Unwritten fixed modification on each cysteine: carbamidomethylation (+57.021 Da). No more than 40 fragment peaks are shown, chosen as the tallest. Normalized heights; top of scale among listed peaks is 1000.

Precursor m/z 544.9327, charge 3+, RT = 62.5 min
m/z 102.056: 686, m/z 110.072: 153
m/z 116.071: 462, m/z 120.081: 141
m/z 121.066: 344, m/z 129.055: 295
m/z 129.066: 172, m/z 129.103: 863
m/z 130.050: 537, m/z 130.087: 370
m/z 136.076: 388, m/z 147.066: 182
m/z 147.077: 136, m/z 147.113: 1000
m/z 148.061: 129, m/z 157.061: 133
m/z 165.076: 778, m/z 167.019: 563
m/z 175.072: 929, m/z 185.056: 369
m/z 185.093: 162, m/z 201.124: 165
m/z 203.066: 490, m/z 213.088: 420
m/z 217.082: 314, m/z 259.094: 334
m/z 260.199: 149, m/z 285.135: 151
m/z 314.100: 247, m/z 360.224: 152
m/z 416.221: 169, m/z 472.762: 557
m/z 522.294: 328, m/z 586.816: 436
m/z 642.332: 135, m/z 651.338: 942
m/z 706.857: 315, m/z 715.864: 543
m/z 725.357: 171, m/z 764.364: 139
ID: DSEEEVIERAN[Deamidated]NVK
Confidence in the match: 95%
Other possibilities: none
Precursor error: +7.6 ppm; Intensity explained: 61%; Protein match: 2-aminomuconic semialdehyde dehydrogenase (ALDH8A1, Q9H2A2); Protein's organism: Homo sapiens
Peaks accounted for:
m/z 102.056: 686 (Imm-E), m/z 110.072: 153 (unknown)
m/z 116.071: 462 (unknown), m/z 120.081: 141 (unknown)
m/z 121.066: 344 (unknown), m/z 129.055: 295 (unknown)
m/z 129.066: 172 (unknown), m/z 129.103: 863 (y1-H2O+)
m/z 130.050: 537 (unknown), m/z 130.087: 370 (y1-NH3+)
m/z 136.076: 388 (unknown), m/z 147.066: 182 (unknown)
m/z 147.077: 136 (unknown), m/z 147.113: 1000 (y1+)
m/z 148.061: 129 (unknown), m/z 157.061: 133 (unknown)
m/z 165.076: 778 (unknown), m/z 167.019: 563 (unknown)
m/z 175.072: 929 (a2+), m/z 185.056: 369 (b2-H2O+)
m/z 185.093: 162 (unknown), m/z 201.124: 165 (unknown)
m/z 203.066: 490 (b2+), m/z 213.088: 420 (unknown)
m/z 217.082: 314 (internal-SE), m/z 259.094: 334 (internal-EE)
m/z 260.199: 149 (unknown), m/z 285.135: 151 (unknown)
m/z 314.100: 247 (b3-H2O+), m/z 360.224: 152 (y3+)
m/z 416.221: 169 (y7++), m/z 472.762: 557 (y8++)
m/z 522.294: 328 (y9++), m/z 586.816: 436 (y10++)
m/z 642.332: 135 (y11-H2O++), m/z 651.338: 942 (y11++)
m/z 706.857: 315 (y12-H2O++), m/z 715.864: 543 (y12++)
m/z 725.357: 171 (unknown), m/z 764.364: 139 (unknown)

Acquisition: This sample is of Homo sapiens origin. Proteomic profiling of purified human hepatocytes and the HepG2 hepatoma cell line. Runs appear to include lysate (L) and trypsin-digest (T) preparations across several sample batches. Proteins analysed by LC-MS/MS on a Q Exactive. Experimental condition: method: Q Exactive, LC-MS/MS. Acquired with HCD fragmentation.